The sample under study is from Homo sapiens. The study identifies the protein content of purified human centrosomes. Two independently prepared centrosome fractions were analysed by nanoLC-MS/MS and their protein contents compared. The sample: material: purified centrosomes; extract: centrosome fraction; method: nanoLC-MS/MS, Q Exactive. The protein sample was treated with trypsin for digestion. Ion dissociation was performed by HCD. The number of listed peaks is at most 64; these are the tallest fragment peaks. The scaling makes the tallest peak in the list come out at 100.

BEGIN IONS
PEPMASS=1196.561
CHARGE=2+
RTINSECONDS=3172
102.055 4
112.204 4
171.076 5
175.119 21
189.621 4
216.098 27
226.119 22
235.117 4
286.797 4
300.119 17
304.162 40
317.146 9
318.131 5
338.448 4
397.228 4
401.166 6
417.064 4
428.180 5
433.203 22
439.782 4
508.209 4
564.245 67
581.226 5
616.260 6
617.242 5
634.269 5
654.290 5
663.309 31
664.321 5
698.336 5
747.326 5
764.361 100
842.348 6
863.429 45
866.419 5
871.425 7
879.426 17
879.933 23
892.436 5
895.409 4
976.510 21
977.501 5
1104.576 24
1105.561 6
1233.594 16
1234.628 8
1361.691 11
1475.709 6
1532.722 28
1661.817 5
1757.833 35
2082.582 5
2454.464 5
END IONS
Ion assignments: 102.055 -> immonium E; 171.076 -> b2-H2O; 175.119 -> y1; 216.098 -> internal-TN; 226.119 -> internal-PQ; 300.119 -> b3-H2O; 304.162 -> y2; 317.146 -> internal-TNT; 318.131 -> b3; 401.166 -> b4-H2O; 433.203 -> y3; 564.245 -> y4; 616.260 -> b6-H2O; 617.242 -> b6-NH3; 634.269 -> b6; 663.309 -> y5; 747.326 -> y6-NH3; 764.361 -> y6; 842.348 -> b8-NH3; 863.429 -> y7; 879.426 -> y15^2; 879.933 -> y15^2 iso1; 976.510 -> y8; 1104.576 -> y9; 1233.594 -> y10; 1361.691 -> y11; 1475.709 -> y12; 1532.722 -> y13; 1757.833 -> y15
Best match: TSETNTPQGNQEQLVTVMEER isolated at M+1 (0.90)
PTMs: none; Molecular formula: C96H159N29O40S; Share of listed intensity explained: 84%